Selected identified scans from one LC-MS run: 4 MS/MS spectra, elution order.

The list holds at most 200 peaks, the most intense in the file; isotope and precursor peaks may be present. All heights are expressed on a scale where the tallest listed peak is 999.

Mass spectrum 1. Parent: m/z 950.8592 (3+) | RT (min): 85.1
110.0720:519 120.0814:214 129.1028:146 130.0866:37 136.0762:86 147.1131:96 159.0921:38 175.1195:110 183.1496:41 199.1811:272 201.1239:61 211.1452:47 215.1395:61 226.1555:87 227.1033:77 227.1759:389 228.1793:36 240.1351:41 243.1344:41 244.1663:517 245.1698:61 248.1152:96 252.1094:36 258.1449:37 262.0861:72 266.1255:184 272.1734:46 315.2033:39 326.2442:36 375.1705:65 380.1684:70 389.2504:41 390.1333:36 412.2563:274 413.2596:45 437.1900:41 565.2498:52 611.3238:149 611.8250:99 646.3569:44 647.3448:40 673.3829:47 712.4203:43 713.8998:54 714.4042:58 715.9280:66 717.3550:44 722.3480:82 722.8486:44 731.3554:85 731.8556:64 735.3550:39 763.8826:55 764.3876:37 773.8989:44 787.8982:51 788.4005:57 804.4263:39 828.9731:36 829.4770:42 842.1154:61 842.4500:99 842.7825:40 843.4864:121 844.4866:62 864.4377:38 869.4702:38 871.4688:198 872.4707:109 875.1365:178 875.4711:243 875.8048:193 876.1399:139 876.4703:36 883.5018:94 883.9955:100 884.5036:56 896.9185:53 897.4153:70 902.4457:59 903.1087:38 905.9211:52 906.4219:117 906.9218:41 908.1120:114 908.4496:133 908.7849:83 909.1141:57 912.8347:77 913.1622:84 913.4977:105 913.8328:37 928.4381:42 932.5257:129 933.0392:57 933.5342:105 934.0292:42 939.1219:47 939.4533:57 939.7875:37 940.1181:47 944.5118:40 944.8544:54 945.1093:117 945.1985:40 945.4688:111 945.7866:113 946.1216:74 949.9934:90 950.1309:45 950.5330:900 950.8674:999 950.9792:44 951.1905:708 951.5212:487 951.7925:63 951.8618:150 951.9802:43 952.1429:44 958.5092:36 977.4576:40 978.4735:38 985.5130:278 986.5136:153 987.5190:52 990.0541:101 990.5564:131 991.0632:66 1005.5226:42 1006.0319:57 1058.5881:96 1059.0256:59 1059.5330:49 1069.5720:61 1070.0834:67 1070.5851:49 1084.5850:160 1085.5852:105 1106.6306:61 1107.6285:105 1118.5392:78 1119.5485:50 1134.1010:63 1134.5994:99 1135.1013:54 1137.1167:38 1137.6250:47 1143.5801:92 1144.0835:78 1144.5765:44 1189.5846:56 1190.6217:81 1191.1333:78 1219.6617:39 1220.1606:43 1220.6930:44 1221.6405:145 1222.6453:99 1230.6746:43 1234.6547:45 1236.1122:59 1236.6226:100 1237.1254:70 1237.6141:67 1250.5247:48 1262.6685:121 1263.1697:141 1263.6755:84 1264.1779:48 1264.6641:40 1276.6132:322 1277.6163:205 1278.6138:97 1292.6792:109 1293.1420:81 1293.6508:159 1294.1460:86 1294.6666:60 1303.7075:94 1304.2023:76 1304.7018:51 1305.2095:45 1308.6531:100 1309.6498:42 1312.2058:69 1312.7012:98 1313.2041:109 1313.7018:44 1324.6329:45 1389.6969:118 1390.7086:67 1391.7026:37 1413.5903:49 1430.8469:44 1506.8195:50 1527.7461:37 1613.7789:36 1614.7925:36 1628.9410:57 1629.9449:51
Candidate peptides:
#1 ILVGSLEKNEFITLAHVNPQSFPAPK selected as M+1 [good]
Precursor neutral mass: 2849.556 Da (M+1 peak)
Peak identities:
y1 147.1131
y2 244.1663
y3 315.2033
y4 412.2563
y6 646.3569
y8 871.4688
y9 985.5130
y10 1084.5850
y11 1221.6405
y11^2+ 611.3238
y12 1292.6792
y14 1506.8195
y18^2+ 1005.5226
y19^2+ 1069.5720
y20^2+ 1134.1010
y23^2+ 1262.6685
y23^3+ 842.1154
y24^2+ 1312.2058
y24^3+ 875.1365
y25^3+ 912.8347
b2 227.1759
b3 326.2442
b7 712.4203
b11 1230.6746
b15 1628.9410
b16^2+ 883.5018
b17^2+ 933.0392
b18^2+ 990.0541
b22^2+ 1219.6617
b24^2+ 1303.7075
y1-H2O 129.1028
y1-NH3 130.0866
y2-H2O 226.1555
b13-H2O^2+ 713.8998
b21-H2O^2+ 1137.1167
a2 199.1811
int. SL 201.1239
int. IT 215.1395
int. EK-H2O 240.1351
int. LE 243.1344
int. EK 258.1449
immonium H 110.0720
immonium F 120.0814
b2 isotope 228.1793
y2 isotope 245.1698
y4 isotope 413.2596
y11^2+ isotope 611.8250
b13-H2O^2+ isotope 714.4042
y23^3+ isotope 842.4500
y23^3+ 2nd isotope 842.7825
y8 isotope 872.4707
y24^3+ isotope 875.4711
y24^3+ 2nd isotope 875.8048
y24^3+ 3rd isotope 876.1399
b16^2+ isotope 883.9955
b16^2+ 2nd isotope 884.5036
y25^3+ isotope 913.1622
y25^3+ 2nd isotope 913.4977
y25^3+ 3rd isotope 913.8328
b17^2+ isotope 933.5342
b17^2+ 2nd isotope 934.0292
y9 isotope 986.5136
y9 2nd isotope 987.5190
b18^2+ isotope 990.5564
b18^2+ 2nd isotope 991.0632
y18^2+ isotope 1006.0319
y10 isotope 1085.5852
y20^2+ isotope 1134.5994
y20^2+ 2nd isotope 1135.1013
b21-H2O^2+ isotope 1137.6250
b22^2+ isotope 1220.1606
y11 isotope 1222.6453
y23^2+ isotope 1263.1697
y23^2+ 2nd isotope 1263.6755
y23^2+ 3rd isotope 1264.1779
b24^2+ isotope 1304.2023
b24^2+ 2nd isotope 1304.7018
b24^2+ 3rd isotope 1305.2095
y24^2+ isotope 1312.7012
y24^2+ 2nd isotope 1313.2041
y24^2+ 3rd isotope 1313.7018
b15 isotope 1629.9449

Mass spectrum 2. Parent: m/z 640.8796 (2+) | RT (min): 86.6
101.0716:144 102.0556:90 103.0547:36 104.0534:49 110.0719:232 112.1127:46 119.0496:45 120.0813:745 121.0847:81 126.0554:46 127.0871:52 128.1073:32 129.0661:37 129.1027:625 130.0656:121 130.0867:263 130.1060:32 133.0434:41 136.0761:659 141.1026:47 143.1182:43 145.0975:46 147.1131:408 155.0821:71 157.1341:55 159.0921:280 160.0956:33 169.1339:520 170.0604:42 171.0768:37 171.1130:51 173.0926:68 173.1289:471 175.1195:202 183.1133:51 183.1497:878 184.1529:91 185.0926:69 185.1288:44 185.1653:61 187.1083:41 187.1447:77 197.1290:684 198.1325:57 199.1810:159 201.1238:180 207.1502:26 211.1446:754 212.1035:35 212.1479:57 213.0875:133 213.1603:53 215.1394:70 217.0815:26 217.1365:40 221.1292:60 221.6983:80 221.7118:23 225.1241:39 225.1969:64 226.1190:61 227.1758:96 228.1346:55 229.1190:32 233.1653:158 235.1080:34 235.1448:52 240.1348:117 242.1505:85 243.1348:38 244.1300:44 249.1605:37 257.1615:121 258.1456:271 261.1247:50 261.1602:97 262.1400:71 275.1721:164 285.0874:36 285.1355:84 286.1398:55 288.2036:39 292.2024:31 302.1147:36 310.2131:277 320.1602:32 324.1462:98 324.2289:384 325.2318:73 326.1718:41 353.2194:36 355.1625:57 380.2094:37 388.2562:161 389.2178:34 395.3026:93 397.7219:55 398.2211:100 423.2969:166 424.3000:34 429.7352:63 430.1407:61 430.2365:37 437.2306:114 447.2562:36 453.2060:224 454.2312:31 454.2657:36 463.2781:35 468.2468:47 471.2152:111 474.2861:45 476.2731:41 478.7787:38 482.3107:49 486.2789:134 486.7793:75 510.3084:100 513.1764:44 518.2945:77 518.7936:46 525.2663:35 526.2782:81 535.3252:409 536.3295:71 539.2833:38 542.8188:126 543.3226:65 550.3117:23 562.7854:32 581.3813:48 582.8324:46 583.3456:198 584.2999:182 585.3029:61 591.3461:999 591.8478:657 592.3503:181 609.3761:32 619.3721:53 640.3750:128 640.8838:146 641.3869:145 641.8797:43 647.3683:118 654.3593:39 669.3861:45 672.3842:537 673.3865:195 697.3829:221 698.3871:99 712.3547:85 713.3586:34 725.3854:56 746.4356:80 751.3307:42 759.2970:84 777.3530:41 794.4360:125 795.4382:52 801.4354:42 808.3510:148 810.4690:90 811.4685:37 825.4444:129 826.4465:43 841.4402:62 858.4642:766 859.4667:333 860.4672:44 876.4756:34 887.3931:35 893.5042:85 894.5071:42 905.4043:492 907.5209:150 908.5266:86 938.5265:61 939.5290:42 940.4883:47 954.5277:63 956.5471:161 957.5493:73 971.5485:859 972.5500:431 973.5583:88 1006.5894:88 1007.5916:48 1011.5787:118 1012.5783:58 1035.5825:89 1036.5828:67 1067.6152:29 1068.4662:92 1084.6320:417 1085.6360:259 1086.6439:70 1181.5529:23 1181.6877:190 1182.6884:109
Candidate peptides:
#1 VPILWHFLQK [firm]
Source protein: E3 ubiquitin-protein ligase RNF213 (RNF213, Q63HN8)
Precursor neutral mass: 1279.745 Da
Peak identities:
y1 147.1131
y2 275.1721
y3 388.2562
y4 535.3252
y5 672.3842
y6 858.4642
y6^2+ 429.7352
y7 971.5485
y7^2+ 486.2789
y8 1084.6320
y8^2+ 542.8188
y9 1181.6877
y9^2+ 591.3461
b2 197.1290
b3 310.2131
b4 423.2969
b5 609.3761
b6 746.4356
b7 893.5042
b7^2+ 447.2562
b8 1006.5894
y1-H2O 129.1027
y1-NH3 130.0867
y2-H2O 257.1615
y2-NH3 258.1456
y4-NH3 518.2945
y6-NH3 841.4402
y7-NH3 954.5277
y8-NH3 1067.6152
y9-NH3^2+ 582.8324
b3-H2O 292.2024
a2 169.1339
a4 395.3026
a5 581.3813
precursor^2+ 640.8838
int. PI-CO 183.1497
int. IL-CO 199.1810
int. PI 211.1446
int. IL 227.1758
int. FL-CO 233.1653
int. LQ 242.1505
int. FL 261.1602
int. HF 285.1355
int. WH 324.1462
int. PIL 324.2289
int. FLQ 389.2178
int. HFL 398.2211
int. LWH 437.2306
int. WHF 471.2152
int. PILW 510.3084
int. HFLQ 526.2782
int. ILWH 550.3117
int. LWHF 584.2999
int. PILWH 647.3683
int. PILWHF 794.4360
immonium Q 101.0716
immonium H 110.0719
immonium F 120.0813
immonium W 159.0921
immonium F isotope 121.0847
y1-H2O isotope 130.1060
immonium W isotope 160.0956
int. PI-CO isotope 184.1529
b2 isotope 198.1325
int. PI isotope 212.1479
int. PIL isotope 325.2318
b4 isotope 424.3000
y6^2+ isotope 430.2365
y7^2+ isotope 486.7793
y4 isotope 536.3295
y8^2+ isotope 543.3226
int. LWHF isotope 585.3029
y9^2+ isotope 591.8478
y9^2+ 2nd isotope 592.3503
precursor^2+ isotope 641.3869
y5 isotope 673.3865
int. PILWHF isotope 795.4382
y6 isotope 859.4667
y6 2nd isotope 860.4672
b7 isotope 894.5071
y7 isotope 972.5500
y7 2nd isotope 973.5583
b8 isotope 1007.5916
y8 isotope 1085.6360
y8 2nd isotope 1086.6439
y9 isotope 1182.6884

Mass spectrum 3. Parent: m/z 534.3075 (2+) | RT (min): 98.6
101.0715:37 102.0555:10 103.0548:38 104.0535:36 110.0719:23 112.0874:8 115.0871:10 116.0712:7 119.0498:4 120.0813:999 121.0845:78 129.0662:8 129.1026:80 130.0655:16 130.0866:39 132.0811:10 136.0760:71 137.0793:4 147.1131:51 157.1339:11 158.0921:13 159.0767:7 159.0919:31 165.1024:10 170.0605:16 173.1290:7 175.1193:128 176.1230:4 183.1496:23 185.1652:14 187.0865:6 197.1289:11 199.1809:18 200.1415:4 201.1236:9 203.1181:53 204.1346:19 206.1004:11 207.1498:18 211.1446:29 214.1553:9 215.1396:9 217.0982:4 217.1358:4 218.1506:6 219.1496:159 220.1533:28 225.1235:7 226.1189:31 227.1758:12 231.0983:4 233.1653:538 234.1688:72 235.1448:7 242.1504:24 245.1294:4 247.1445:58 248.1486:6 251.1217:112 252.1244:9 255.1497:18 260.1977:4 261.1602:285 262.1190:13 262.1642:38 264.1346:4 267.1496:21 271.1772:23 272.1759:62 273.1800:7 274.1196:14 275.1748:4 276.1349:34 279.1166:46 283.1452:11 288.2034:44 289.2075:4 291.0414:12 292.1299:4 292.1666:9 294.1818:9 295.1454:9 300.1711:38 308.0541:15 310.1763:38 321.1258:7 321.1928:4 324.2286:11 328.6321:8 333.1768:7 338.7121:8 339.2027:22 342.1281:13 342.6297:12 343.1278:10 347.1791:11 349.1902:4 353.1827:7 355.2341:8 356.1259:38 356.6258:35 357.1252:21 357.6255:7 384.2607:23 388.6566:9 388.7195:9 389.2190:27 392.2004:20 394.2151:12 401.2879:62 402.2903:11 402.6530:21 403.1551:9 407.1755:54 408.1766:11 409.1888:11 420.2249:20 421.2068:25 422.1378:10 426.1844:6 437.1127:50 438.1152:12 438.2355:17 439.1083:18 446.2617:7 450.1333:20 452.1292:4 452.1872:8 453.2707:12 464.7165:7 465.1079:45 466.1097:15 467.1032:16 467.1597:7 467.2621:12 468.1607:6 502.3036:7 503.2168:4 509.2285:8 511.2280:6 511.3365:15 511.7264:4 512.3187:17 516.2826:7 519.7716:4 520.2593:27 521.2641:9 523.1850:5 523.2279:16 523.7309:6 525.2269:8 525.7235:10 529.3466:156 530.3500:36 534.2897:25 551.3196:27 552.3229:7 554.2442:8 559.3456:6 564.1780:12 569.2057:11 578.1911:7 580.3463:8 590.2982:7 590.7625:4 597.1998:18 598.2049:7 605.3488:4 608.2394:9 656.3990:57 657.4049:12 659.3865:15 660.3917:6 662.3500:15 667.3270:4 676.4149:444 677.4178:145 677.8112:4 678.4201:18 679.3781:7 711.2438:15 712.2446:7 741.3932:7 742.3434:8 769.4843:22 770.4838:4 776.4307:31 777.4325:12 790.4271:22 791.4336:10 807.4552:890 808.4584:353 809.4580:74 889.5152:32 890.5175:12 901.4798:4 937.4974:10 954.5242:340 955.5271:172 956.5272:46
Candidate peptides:
#1 IFMFQLLR [good]
#2 LFMFQLLR [speculative]
Precursor neutral mass: 1066.600 Da
Peak identities (first sequence):
y1 175.1193
y2 288.2034
y3 401.2879
y4 529.3466
y5 676.4149
y5^2+ 338.7121
y6 807.4552
y7 954.5242
b2 261.1602
b3 392.2004
b5 667.3270
y1-NH3 158.0921
y2-NH3 271.1772
y3-NH3 384.2607
y4-H2O 511.3365
y4-NH3 512.3187
y5-NH3 659.3865
y6-NH3 790.4271
y7-NH3 937.4974
a2 233.1653
int. LL-CO 199.1809
int. QL-CO 214.1553
int. LL 227.1758
int. QL 242.1504
int. FM-CO 251.1217
int. FQ 276.1349
int. FM 279.1166
int. QLL 355.2341
int. FQL 389.2190
int. MFQ 407.1755
int. FMF 426.1844
int. FQLL 502.3036
int. MFQL 520.2593
int. FMFQ 554.2442
immonium Q 101.0715
immonium M 104.0535
immonium R-NH3 112.0874
immonium F 120.0813
immonium F isotope 121.0845
y1 isotope 176.1230
a2 isotope 234.1688
int. FM-CO isotope 252.1244
b2 isotope 262.1642
y2 isotope 289.2075
y3 isotope 402.2903
int. MFQ isotope 408.1766
int. MFQL isotope 521.2641
y4 isotope 530.3500
y5-NH3 isotope 660.3917
y5 isotope 677.4178
y5 2nd isotope 678.4201
y6-NH3 isotope 791.4336
y6 isotope 808.4584
y6 2nd isotope 809.4580
y7 isotope 955.5271
y7 2nd isotope 956.5272
Another precursor seems to contribute: WLIPLLEGK/2 at m/z 534.83, with y1 147.1131, y2 204.1346, b2 300.1711, y3 333.1768, y4 446.2617, y5 559.3456, y6 656.3990, y7 769.4843

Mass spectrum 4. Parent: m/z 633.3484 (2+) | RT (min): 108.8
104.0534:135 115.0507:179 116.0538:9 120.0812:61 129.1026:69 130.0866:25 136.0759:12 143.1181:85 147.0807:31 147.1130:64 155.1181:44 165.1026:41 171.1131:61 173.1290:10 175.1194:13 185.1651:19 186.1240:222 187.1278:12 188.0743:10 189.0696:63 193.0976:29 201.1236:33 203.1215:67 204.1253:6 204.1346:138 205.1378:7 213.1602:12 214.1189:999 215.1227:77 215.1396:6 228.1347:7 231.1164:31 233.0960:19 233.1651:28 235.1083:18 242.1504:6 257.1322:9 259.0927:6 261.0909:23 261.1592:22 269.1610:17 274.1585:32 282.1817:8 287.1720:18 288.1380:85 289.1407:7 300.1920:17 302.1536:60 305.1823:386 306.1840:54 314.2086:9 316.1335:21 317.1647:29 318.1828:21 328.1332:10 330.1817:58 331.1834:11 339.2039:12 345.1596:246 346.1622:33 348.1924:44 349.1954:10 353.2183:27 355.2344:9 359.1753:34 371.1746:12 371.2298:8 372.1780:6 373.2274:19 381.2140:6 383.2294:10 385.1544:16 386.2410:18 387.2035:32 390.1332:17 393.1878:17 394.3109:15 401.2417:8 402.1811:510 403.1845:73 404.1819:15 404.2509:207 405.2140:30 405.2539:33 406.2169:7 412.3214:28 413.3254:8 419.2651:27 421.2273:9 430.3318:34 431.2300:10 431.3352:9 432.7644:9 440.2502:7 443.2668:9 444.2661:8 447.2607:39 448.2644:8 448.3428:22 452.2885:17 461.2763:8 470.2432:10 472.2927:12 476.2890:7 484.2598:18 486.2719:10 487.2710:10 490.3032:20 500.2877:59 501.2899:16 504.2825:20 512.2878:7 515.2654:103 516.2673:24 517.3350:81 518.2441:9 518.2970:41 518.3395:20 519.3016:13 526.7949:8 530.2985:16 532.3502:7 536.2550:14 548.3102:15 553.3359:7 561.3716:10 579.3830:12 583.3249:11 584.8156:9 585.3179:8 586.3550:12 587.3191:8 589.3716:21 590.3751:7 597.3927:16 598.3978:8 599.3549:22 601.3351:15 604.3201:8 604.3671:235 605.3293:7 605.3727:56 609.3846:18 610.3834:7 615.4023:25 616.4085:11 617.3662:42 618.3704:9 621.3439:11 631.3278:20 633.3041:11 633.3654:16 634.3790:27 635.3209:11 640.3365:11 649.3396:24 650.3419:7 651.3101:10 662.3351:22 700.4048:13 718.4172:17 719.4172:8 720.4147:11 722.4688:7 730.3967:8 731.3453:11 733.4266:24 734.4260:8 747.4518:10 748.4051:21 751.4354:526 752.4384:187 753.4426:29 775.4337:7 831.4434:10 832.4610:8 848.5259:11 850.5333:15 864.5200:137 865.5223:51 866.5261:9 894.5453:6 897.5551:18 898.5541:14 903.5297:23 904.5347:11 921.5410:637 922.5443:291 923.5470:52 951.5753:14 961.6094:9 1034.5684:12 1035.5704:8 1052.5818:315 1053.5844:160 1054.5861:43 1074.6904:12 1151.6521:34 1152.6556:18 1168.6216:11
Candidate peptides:
#1 [Carbamyl]-AVMGIFSLVTGK [firm]
Source protein: Glutamine-dependent NAD(+) synthetase (NADSYN1, Q6IA69)
Precursor neutral mass: 1264.682 Da
Peak identities:
y1 147.1130
y2 204.1346
y3 305.1823
y4 404.2509
y5 517.3350
y6 604.3671
y7 751.4354
y8 864.5200
y8^2+ 432.7644
y9 921.5410
y9^2+ 461.2763
y10 1052.5818
y10^2+ 526.7949
y11 1151.6521
b1 115.0507
b2 214.1189
b3 345.1596
b4 402.1811
b5 515.2654
b6 662.3351
y1-H2O 129.1026
y1-NH3 130.0866
y3-H2O 287.1720
y4-H2O 386.2410
y6-H2O 586.3550
y7-H2O 733.4266
y9-H2O 903.5297
y10-H2O 1034.5684
a2 186.1240
a3 317.1647
a5 487.2710
int. GI-CO 143.1181
int. GI 171.1131
int. SL-CO 173.1290
int. LV-CO 185.1651
int. MG 189.0696
int. SL 201.1236
int. VM-CO 203.1215
int. LV 213.1602
int. VM 231.1164
int. IF-CO 233.1651
int. FS 235.1083
int. IF 261.1592
int. SLV-H2O 282.1817
int. VMG 288.1380
int. SLV 300.1920
int. MGI 302.1536
int. LVT 314.2086
int. GIF 318.1828
int. IFS-H2O 330.1817
int. IFS 348.1924
int. LVTG 371.2298
int. SLVT 401.2417
int. GIFS 405.2140
int. FSLV 447.2607
immonium M 104.0534
immonium F 120.0812
b1 isotope 116.0538
a2 isotope 187.1278
int. VM-CO isotope 204.1253
y2 isotope 205.1378
b2 isotope 215.1227
int. VMG isotope 289.1407
y3 isotope 306.1840
int. IFS-H2O isotope 331.1834
b3 isotope 346.1622
int. IFS isotope 349.1954
b4 isotope 403.1845
y4 isotope 405.2539
int. GIFS isotope 406.2169
int. FSLV isotope 448.2644
b5 isotope 516.2673
y5 isotope 518.3395
y6 isotope 605.3727
y7-H2O isotope 734.4260
y7 isotope 752.4384
y7 2nd isotope 753.4426
y8 isotope 865.5223
y8 2nd isotope 866.5261
y9-H2O isotope 904.5347
y9 isotope 922.5443
y9 2nd isotope 923.5470
y10-H2O isotope 1035.5704
y10 isotope 1053.5844
y10 2nd isotope 1054.5861
y11 isotope 1152.6556

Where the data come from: Biological source: Homo sapiens. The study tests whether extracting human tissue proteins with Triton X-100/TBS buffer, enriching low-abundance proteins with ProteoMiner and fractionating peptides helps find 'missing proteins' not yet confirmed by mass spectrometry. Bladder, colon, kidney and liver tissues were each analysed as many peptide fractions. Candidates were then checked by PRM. Experimental condition: material: bladder tissue; method: LC-MS/MS, Q Exactive HF. Protease used: trypsin. Fragmentation method: HCD.